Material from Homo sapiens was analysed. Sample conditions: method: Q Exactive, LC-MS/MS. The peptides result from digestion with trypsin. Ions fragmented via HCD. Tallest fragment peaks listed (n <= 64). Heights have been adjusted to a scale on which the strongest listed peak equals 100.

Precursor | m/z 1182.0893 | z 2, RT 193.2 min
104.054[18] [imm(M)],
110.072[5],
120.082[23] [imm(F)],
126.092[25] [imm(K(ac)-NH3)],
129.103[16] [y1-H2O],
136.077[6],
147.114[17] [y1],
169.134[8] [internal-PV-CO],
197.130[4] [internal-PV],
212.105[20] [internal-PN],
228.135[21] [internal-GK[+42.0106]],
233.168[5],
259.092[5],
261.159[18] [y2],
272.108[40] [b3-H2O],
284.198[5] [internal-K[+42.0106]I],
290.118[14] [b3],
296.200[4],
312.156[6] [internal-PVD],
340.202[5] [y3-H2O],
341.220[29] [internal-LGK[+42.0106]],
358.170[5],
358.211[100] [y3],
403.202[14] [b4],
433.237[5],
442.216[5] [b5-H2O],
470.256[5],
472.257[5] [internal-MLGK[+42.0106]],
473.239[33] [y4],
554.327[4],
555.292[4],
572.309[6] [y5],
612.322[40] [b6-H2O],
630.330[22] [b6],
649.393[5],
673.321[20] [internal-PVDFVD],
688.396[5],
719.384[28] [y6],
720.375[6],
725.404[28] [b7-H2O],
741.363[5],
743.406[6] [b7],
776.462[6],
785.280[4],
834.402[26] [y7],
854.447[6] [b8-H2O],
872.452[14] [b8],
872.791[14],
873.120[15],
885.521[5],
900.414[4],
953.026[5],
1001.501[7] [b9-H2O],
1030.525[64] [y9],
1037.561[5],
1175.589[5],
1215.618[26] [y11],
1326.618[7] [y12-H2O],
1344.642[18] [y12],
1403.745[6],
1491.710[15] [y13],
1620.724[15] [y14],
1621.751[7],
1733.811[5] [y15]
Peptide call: GTMLGK[+42.0106]IEFEGQPVDFVDPNK 99%
Precursor error: +5.3 ppm | Protein match: Carbamoyl-phosphate synthase [ammonia], mitochondrial (CPS1, P31327) | Taxon: Homo sapiens | Precursor neutral mass: 2362.164 Da | Order taken from the database: G1-M3, G5-K6, G11-Q12, P13-V14